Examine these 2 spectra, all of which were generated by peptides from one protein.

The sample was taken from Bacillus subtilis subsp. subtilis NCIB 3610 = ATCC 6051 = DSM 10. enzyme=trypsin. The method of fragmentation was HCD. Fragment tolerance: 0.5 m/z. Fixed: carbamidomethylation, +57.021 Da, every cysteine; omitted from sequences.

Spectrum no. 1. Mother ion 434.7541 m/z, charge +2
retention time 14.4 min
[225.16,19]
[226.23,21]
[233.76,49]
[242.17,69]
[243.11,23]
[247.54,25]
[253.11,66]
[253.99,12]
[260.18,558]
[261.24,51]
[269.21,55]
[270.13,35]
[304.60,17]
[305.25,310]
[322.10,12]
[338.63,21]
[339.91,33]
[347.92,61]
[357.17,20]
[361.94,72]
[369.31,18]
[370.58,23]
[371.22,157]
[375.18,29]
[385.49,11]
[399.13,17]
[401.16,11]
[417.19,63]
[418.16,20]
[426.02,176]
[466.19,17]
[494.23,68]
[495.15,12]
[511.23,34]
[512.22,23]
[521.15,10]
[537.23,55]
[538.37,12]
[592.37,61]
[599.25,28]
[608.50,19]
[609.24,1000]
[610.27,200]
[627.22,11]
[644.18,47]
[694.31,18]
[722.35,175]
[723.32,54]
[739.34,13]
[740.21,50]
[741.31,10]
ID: IRSHDLK (prob. 0.99)
Interpreted peaks: 260.18 y2, 375.18 y3, 599.25 y5, 270.13 b2, 609.24 b5, 305.25 b5²⁺, 722.35 b6, 253.11 b2-NH3, 426.02 precursor-H2O²⁺, 610.27 b5 M+1, 723.32 b6 M+1

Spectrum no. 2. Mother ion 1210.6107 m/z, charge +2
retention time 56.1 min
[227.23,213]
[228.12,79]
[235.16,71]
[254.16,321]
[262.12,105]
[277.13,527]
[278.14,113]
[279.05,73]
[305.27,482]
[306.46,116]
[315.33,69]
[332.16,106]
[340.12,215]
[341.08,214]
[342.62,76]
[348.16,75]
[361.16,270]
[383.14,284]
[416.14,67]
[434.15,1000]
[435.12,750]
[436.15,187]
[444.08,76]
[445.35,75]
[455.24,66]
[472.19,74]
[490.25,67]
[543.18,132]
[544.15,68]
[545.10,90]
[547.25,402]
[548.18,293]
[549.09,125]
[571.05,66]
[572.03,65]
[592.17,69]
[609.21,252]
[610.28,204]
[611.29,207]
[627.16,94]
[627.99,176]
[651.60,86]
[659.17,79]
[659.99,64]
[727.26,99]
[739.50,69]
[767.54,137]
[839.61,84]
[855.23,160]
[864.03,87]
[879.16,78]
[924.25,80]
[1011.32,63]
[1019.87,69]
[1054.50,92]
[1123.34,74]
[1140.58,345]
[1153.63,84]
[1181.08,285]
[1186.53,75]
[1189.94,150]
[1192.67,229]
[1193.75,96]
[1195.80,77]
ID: RPEMNVQGVELLSQYWESVR (prob. 0.99)
Interpreted peaks: 361.16 y3, 490.25 y4, 1054.50 y8, 254.16 b2, 383.14 b3, 727.26 b6, 855.23 b7, 1011.32 b9, 1140.58 b10, 472.19 y4-H2O, 659.17 y5-NH3, 611.29 b5-NH3

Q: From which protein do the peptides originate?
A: Pyruvate carboxylase (pyc, Q9KWU4).

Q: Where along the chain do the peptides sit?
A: IRSHDLK (553-559), RPEMNVQGVELLSQYWESVR (793-812).

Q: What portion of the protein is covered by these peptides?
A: That is 27 of 1148 residues, so 2%.